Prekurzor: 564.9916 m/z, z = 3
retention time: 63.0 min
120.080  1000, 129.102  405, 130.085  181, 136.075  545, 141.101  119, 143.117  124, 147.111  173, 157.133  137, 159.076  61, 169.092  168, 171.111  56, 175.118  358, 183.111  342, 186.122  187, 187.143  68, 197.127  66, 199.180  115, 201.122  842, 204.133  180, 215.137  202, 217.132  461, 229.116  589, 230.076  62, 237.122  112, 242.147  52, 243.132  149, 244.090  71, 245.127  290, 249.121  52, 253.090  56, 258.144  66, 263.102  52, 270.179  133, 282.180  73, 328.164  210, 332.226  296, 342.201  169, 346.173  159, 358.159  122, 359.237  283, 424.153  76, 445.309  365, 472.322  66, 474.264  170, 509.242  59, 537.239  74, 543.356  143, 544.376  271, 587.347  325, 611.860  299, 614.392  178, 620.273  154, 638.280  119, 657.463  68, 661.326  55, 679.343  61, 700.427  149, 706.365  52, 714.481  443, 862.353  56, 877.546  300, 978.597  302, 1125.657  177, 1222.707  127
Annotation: imm. F = 120.080, a2 = 201.122, b2 = 229.116, imm. Y = 136.075, int(PF-CO) = 217.132, y6 = 714.481, y1-H2O = 129.102, y3 = 445.309, y8 = 978.597, y7 = 877.546, y10(2+) = 611.860, y2 = 332.226, int(PF) = 245.127, y4 = 544.376, int(PFT-H2O) = 328.164, int(IE-CO) = 215.137, y1-NH3 = 130.085, y9 = 1125.657, y1 = 147.111, b3 = 342.201, int(PFT) = 346.173, int(IE) = 243.132, int(GLV) = 270.179, y10 = 1222.707, int(GL-CO) = 143.117, int(DIE) = 358.159, y5 = 657.463, int(PFTYGL) = 679.343, int(GL) = 171.111, int(FT) = 249.121
Best hit: LDIEPFTYGLVLK[+57.0215]K, 75%
Neutral mass: 1691.953 Da

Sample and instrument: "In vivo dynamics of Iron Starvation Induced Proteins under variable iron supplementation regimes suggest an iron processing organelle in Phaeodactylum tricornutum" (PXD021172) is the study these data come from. Sample source (organism): Phaeodactylum tricornutum. Conditions of this sample: material: cells. The peptides result from digestion with trypsin. Data acquired on Q Exactive Plus.